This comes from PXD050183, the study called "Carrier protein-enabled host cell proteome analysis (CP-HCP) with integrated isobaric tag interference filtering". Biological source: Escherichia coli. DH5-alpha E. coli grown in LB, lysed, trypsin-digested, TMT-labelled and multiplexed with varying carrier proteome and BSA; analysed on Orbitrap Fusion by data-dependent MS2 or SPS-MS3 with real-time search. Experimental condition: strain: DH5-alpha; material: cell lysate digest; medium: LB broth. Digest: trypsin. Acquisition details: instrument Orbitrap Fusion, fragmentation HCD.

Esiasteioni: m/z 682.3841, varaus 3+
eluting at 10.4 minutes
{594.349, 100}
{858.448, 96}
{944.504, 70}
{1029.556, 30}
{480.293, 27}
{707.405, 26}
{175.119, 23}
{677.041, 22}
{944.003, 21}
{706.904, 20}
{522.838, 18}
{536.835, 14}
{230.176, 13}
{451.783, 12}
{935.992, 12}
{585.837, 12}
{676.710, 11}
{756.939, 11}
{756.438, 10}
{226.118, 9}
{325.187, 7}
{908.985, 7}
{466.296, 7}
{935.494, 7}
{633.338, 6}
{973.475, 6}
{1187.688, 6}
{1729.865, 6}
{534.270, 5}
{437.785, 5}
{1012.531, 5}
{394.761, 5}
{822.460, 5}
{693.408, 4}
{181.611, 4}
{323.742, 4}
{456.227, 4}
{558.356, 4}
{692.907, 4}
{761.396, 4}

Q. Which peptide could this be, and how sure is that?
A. (+229.16)-SK(+229.16)NNGIDPQVMVER - 99%

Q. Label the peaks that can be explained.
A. y1 = 175.119, int PQ = 226.118, int PQV = 325.187, b3++ = 394.761, b4++ = 451.783, int PQVM = 456.227, b5++ = 480.293, y4 = 534.270, b6++ = 536.835, b7-NH3++ = 585.837, b7++ = 594.349, y5 = 633.338, prec-NH3+++ = 676.710, prec-NH3+++ 13C = 677.041, b9++ = 706.904, b9++ 13C = 707.405, b10++ = 756.438, b10++ 13C = 756.939, y6 = 761.396, y7 = 858.448, b13++ = 935.992, y8 = 973.475, b7 = 1187.688

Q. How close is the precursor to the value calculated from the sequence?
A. The m/z calculates to 682.3786, so the error is +8.0 ppm.

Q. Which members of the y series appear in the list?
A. y1, y4, y5, y6, y7 and y8.

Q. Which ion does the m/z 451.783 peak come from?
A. The peak at m/z 451.783 comes from b4++, that is, the first 4 residues (SKNN), charge 2+.

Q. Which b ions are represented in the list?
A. b3, b4, b5, b6, b7, b9, b10 and b13.